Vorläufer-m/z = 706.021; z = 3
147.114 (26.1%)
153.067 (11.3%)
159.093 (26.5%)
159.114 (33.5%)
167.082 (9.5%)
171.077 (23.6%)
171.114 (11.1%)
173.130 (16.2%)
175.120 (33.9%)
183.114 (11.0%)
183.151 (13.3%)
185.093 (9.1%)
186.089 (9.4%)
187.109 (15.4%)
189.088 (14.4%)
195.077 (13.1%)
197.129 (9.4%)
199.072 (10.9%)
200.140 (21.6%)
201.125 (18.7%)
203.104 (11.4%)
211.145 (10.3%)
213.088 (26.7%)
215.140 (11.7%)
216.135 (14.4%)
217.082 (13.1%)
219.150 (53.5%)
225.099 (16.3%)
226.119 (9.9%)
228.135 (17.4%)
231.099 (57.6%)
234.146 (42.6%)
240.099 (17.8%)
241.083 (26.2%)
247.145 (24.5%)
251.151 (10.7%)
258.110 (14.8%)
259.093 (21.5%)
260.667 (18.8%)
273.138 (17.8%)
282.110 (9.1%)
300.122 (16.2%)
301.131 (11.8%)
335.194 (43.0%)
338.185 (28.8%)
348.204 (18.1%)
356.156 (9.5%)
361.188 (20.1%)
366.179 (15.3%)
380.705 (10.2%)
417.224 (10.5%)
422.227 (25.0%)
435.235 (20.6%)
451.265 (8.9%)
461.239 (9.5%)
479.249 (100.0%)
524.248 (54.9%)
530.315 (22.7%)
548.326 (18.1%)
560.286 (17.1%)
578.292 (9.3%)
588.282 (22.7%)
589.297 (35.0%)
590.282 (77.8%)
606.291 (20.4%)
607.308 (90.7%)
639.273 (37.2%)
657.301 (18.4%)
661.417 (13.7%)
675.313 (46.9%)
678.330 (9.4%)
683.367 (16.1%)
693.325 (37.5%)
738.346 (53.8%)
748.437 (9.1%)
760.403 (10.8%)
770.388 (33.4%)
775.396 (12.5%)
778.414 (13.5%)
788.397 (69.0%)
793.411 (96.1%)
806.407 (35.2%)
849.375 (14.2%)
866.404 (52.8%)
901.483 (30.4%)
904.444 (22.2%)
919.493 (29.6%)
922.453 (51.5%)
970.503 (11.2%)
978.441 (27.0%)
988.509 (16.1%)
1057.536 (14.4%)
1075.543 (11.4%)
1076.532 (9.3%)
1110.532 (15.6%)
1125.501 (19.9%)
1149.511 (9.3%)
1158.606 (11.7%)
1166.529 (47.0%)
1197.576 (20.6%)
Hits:
1. EEPLHSIISSTESVQGSTSK: firm
Formula: C88H146N24O36
Calculated mass: 2115.0332 Da
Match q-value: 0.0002
Protein: Heat shock protein 75 kDa, mitochondrial (TRAP1, Q12931)
Taxon: Homo sapiens
Neutral mass: 2115.041 Da
Labelled peaks: y1 (147.114); y2 (234.146); y3 (335.194); y4 (422.227); y5 (479.249); y6 (607.308); y8 (793.411); y9 (922.453); y11 (1110.532); y12 (1197.576); b2 (259.093); b5 (606.291); b6 (693.325); b7 (806.407); b8 (919.493); y2-H2O (216.135); y3-H2O^2 (159.093); y4-NH3^2 (203.104); y5-H2O (461.239); y6-H2O (589.297); y6-NH3 (590.282); y8-H2O (775.396); y9-H2O (904.444); b2-H2O (241.083); b5-H2O (588.282); b6-H2O (675.313); b7-H2O (788.397); b8-H2O (901.483); b9-H2O (988.509); b10-H2O (1075.543); a2 (231.099); a7 (778.414); int SV-CO (159.114); int ST-H2O (171.077); int SI-CO (173.130); int SI-H2O (183.114); int PL-CO (183.151); int QG (186.089); int SV (187.109); int ST (189.088); int ES-H2O (199.072); int VQ-CO (200.140); int SI (201.125); int PL (211.145); int ES (217.082); int HS (225.099); int VQ (228.135); int LH (251.151); int LHS (338.185); int PLH (348.204); int PLHS (435.235); int LHSI (451.265); int PLHSI (548.326)

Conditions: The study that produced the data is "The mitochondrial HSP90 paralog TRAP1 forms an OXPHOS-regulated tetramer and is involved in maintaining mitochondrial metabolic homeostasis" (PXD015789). Biological source: Homo sapiens. Proteins were subjected to digestion with trypsin. Spectra from Q Exactive, fragmentation method HCD.